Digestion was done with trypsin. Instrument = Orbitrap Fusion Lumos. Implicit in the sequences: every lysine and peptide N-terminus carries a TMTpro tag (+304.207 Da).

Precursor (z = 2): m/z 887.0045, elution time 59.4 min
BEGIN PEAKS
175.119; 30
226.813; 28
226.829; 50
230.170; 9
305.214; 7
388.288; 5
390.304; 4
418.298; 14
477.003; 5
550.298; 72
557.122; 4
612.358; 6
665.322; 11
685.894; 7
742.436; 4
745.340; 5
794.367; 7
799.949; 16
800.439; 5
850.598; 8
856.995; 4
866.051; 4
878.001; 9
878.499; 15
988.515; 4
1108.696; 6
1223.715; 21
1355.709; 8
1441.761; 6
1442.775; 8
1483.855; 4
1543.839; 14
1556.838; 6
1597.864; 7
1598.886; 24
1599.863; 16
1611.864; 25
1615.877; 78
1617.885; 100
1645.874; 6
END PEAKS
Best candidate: IKEEDFIDR [99%]
PTMs: only the fixed ones | Molecular formula: C67[13C]14H131N15[15N]4O24 | Calculated mass: 1771.9965 Da | Matched intensity: 41% | Cleavages seen: 8 of 8 | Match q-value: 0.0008 | Stretches of unproven order: none
Ion assignments: {"y1": 175.119, "whole tag": 305.214, "a1": 390.304, "b1": 418.298, "y4": 550.298, "b5(2+)": 612.358, "y5": 665.322, "b6(2+)": 685.894, "b7(2+)": 742.436, "y6": 794.367, "b8(2+)": 799.949, "b2": 850.598, "precursor-18(2+)": 878.001, "precursor-17(2+)": 878.499, "b5": 1223.715, "y8": 1355.709, "b7": 1483.855, "b8": 1598.886}